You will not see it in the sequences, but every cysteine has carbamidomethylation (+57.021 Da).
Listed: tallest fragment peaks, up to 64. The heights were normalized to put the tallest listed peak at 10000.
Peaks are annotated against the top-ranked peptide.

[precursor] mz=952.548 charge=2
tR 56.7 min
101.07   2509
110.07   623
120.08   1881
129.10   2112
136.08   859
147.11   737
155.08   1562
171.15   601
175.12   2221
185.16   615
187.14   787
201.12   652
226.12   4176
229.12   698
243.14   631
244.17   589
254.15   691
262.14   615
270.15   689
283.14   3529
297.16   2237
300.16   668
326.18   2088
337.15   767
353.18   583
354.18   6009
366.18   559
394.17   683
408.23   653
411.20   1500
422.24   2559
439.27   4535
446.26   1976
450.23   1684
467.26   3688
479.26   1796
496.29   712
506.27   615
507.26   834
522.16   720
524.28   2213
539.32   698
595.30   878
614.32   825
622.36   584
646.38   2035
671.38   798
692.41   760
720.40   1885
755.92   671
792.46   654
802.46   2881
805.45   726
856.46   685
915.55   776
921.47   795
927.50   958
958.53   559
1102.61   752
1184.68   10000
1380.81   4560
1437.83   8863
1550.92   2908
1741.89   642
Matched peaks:
147.11  y1 +K
262.14  y2 +D
446.26  y4 +AI
646.38  y6 +SI
802.46  y8 +GV
915.55  y9 +I
1184.68  y12 +PTA
1380.81  y14 +PV
1437.83  y15 +G
1550.92  y16 +L
155.08  b2 +GP
283.14  b3 +Q
354.18  b4 +A
467.26  b5 +L
524.28  b6 +G
720.40  b8 +PV
129.10  y1-H2O
337.15  b4-NH3
450.23  b5-NH3
506.27  b6-H2O
507.26  b6-NH3
326.18  a4
439.27  a5
496.29  a6
692.41  a8
201.12  int. SI
226.12  int. PQ
229.12  int. ID
254.15  int. GPV
270.15  int. PTA
297.16  int. PQA
300.16  int. AID
539.32  int. PTAIGV
101.07  imm Q
Hits: {"GPQALGPVPTAIGVSIAIDK": "99%"}
PTMs: none
Elemental formula: C86H146N22O26
Calculated mass: 1903.0779 Da
Share of listed intensity explained: 75%
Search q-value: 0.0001
From protein: eIF-2-alpha kinase GCN2 (EIF2AK4, Q9P2K8)
Location: 1361-1380
Organism: Homo sapiens

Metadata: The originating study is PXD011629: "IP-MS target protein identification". Conditions of this sample: material: SDS-PAGE gel band of immunoprecipitate; treatment: immunoprecipitation with monoclonal antibody; extract: antibody pull-down, in-gel digest. Protease: trypsin. Fragmentation type: HCD.